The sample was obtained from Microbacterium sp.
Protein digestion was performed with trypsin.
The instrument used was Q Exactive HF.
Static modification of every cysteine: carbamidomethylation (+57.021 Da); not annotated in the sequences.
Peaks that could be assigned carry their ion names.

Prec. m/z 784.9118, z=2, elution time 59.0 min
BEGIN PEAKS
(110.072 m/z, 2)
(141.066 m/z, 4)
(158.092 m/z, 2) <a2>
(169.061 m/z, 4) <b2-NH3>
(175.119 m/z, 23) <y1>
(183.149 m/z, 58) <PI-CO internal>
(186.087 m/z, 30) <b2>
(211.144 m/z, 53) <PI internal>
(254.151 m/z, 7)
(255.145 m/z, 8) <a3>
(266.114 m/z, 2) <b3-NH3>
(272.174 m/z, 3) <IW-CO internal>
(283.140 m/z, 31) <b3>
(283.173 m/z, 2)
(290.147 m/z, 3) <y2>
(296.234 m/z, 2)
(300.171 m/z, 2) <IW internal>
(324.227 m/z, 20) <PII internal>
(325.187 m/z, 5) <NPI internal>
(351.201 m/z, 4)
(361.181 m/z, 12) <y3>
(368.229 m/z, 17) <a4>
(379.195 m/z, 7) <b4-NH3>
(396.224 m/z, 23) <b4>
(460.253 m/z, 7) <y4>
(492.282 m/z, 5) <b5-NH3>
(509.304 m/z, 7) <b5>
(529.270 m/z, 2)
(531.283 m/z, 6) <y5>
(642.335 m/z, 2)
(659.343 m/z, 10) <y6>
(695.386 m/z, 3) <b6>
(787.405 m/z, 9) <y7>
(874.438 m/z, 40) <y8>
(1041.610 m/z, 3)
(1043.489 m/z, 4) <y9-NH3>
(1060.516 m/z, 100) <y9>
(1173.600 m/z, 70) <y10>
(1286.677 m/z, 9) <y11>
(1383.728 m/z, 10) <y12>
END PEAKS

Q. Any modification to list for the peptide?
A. No, nothing to report.

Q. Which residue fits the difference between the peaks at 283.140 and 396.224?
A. The match is leucine or isoleucine (L/I): gap 113.084, residue mass 113.084.

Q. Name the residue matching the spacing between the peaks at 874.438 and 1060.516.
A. Between the peaks lies a gap of 186.078, matching tryptophan (W), for which the residue mass is 186.079.

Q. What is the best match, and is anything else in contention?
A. ANPIIWSQQAVADR
Estimated confidence: 0.99
Could also be: -

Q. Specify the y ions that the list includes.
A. y1, y2, y3, y4, y5, y6, y7, y8, y9, y10, y11 and y12.